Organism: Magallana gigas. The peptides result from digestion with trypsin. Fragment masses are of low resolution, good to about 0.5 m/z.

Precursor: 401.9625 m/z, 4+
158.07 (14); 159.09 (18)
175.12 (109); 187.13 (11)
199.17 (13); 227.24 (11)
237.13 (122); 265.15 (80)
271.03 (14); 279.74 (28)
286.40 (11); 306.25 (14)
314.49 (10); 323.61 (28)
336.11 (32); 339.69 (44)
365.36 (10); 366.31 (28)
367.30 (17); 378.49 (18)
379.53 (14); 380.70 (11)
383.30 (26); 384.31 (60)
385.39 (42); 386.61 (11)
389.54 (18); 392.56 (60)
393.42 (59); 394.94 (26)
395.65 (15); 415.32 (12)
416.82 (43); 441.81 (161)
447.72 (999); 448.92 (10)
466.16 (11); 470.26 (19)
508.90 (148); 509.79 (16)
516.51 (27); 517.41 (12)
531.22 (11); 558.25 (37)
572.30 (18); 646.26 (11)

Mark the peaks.
175.12,y(1)+
323.61,y(6)++
416.82,y(8)++
237.13,b(4)++ or y(4)++

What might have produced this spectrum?
1) KQESVNSVSSSSIPR | 99%